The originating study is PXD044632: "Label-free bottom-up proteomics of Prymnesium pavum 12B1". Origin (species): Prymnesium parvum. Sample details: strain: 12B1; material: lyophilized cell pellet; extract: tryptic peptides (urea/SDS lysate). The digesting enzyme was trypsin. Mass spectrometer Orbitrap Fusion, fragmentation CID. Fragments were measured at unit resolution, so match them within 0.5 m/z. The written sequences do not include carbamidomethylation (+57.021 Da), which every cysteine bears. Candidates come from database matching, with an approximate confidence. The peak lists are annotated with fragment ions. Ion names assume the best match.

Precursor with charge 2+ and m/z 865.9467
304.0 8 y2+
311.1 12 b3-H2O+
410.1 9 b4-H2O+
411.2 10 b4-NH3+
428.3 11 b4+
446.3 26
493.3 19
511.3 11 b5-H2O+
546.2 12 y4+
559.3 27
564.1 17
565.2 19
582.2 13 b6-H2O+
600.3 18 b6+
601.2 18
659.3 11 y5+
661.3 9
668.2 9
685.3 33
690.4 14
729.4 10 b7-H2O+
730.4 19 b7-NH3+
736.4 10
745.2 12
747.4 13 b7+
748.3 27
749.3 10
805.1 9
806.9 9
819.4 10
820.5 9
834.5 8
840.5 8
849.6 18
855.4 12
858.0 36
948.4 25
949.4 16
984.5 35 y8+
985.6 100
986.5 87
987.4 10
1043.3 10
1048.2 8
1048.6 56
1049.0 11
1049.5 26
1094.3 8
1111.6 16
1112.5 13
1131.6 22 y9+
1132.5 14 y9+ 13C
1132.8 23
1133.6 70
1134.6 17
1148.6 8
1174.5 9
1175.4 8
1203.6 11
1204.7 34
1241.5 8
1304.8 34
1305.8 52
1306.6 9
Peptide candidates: {"EQAVTAFPEVIIEER": "90%"}
Molecular formula: C77H123N19O26 | Calculated monoisotopic mass: 1729.8887 Da | Matched intensity: 18% | Protein match: PPM-type phosphatase domain-containing protein (AB1Y20_010151, A0AB34K2U0) | Observed mass: 1729.879 Da | Order taken from the database: E1-V4, T5-A6, P8-V10, I12-E13, E14-R15